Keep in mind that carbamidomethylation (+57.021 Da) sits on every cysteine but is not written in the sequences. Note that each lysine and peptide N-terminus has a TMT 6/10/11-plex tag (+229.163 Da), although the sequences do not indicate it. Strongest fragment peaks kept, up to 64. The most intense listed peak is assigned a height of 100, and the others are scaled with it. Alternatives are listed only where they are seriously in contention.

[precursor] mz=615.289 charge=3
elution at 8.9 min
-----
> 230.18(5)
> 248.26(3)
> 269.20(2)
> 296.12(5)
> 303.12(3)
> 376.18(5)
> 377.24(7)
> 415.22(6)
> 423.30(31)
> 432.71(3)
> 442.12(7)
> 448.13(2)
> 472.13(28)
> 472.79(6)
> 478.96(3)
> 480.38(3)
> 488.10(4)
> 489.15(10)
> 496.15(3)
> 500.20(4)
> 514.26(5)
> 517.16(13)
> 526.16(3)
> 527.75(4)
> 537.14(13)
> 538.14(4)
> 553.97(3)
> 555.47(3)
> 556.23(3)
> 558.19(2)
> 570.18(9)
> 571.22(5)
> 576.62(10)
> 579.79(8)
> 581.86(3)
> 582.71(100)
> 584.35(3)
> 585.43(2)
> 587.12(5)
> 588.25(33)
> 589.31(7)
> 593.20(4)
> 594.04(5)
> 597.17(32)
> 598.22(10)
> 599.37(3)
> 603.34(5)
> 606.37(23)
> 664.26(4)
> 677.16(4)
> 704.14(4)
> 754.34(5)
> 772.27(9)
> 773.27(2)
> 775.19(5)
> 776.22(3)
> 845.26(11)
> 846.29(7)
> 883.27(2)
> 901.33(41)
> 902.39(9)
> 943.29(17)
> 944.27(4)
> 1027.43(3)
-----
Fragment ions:
y8-98^2 or y7^2 423.30
y8^2 472.13
a3 489.15
b3 517.16
y4 537.14
y4 M+1 538.14
b4-18 570.18
y11-98^2 579.79
prec-98^3 582.71
b4 588.25
b4 M+1 589.31
y12^2 664.26
y6-98 677.16
y5 704.14
b6 772.27
b6 M+1 773.27
y6 775.19
y6 M+1 776.22
y8-98 845.26
b7 901.33
b7 M+1 902.39
y8 943.29
y8 M+1 944.27
Best match: TADAPSEPAAS[+79.9663]PHQR, 98%
Elemental formula: C71[13C]4H120N22[15N]O29P
Bond coverage: 7 of 14
From protein: Protein FAM171A1 (FAM171A1, Q5VUB5)
Species: Homo sapiens
Observed mass: 1842.845 Da
Residues whose order the peaks leave open: T1-D3, P5-S6, P8-A9, P12-R15

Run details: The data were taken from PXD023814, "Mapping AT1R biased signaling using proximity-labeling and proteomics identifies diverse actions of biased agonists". Organism of origin: Homo sapiens. Protease used: trypsin. Fragmentation type: CID. Fragments were measured at unit resolution, so match them within 0.5 m/z.